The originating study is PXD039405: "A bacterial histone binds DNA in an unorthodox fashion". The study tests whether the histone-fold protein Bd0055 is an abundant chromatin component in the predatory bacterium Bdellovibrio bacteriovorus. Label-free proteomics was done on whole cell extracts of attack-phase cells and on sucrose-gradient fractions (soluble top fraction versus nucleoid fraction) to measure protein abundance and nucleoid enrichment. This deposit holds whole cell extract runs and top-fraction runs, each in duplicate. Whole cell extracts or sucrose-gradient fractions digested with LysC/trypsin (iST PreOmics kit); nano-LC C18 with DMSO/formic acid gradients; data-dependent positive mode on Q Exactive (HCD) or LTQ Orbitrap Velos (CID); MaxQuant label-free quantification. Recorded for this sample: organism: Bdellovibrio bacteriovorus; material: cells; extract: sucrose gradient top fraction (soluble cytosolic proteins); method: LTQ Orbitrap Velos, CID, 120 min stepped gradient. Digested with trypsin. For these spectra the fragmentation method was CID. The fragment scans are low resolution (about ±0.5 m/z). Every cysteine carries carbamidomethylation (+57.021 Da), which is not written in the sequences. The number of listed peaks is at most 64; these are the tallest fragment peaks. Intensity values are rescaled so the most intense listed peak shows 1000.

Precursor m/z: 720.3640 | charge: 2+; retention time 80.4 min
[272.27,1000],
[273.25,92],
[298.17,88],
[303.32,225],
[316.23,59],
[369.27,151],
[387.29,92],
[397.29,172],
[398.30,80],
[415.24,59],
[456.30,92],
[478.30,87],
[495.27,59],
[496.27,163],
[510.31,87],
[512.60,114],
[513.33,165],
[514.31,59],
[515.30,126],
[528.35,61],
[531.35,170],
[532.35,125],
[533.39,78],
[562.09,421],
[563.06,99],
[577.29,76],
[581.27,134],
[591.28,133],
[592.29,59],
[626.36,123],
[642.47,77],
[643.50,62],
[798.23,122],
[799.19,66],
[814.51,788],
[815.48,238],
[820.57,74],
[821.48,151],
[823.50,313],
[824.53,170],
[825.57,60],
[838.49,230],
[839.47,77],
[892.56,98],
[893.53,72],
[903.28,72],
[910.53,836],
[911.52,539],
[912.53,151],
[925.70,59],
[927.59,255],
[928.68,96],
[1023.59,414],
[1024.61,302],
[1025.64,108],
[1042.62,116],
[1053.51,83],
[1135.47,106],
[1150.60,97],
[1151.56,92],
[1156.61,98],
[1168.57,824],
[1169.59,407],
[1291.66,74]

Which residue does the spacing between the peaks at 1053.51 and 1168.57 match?
A difference of 115.06 is observed; it matches aspartate (D), residue mass 115.03.

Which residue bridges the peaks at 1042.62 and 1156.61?
The step is 113.99; asparagine (N) has residue mass 114.04 and matches it.

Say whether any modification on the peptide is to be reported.
No modification to report.

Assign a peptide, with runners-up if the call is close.
- GPENDIVLSQDPR (99%)

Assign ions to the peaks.
- 272.27: y2
- 369.27: y3-H2O
- 387.29: y3
- 495.27: b5-H2O
- 496.27: b5-NH3
- 513.33: b5
- 514.31: b5 M+1
- 515.30: y4
- 626.36: b6
- 814.51: y7
- 815.48: y7 M+1
- 820.57: b8-H2O
- 821.48: b8-NH3
- 838.49: b8
- 839.47: b8 M+1
- 910.53: y8-NH3
- 911.52: y8-NH3 M+1
- 925.70: b9
- 927.59: y8
- 928.68: y8 M+1
- 1042.62: y9
- 1053.51: b10
- 1150.60: b11-H2O
- 1156.61: y10
- 1168.57: b11
- 1169.59: b11 M+1

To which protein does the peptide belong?
FHA domain-containing protein (B9G79_15960, A0A1Z3NBY9, Bdellovibrio bacteriovorus), residues 39 to 51.

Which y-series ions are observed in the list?
y2, y3, y4, y7, y8, y9 and y10.

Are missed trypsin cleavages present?
None.